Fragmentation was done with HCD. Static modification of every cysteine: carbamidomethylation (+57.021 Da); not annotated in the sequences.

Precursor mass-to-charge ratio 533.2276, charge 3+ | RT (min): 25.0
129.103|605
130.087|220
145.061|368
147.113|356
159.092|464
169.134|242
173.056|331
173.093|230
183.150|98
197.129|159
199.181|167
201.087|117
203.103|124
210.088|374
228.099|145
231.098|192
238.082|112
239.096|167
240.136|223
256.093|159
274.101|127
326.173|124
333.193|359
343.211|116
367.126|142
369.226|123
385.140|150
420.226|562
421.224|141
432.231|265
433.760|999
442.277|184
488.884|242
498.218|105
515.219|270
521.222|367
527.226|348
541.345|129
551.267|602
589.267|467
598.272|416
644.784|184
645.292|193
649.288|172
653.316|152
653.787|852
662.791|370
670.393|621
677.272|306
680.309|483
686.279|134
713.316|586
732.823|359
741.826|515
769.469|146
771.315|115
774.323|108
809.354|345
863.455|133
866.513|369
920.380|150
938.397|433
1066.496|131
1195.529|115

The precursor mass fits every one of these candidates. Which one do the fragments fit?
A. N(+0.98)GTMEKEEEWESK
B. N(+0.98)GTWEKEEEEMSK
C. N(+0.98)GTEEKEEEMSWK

N(+0.98)GTEEKEEEMSWK, option C.

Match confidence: very strong
Assigned peaks:
- y1-H2O+, 129.103
- y1-NH3+, 130.087
- a2+, 145.061
- y1+, 147.113
- Imm-W, 159.092
- b2+, 173.056
- int(TE-CO), 203.103
- int(TE), 231.098
- b3-H2O+, 256.093
- b3+, 274.101
- y2+, 333.193
- b4-H2O+, 385.140
- y3+, 420.226
- precursor-H2O+++, 527.226
- y4+, 551.267
- y9-H2O++, 589.267
- y9++, 598.272
- y10-H2O++, 653.787
- y10++, 662.791
- y5+, 680.309
- y11++, 713.316
- y12-H2O++, 732.823
- y12++, 741.826
- b7-H2O+, 771.315
- y6+, 809.354
- y7-H2O+, 920.380
- y7+, 938.397
- y8+, 1066.496
- y9+, 1195.529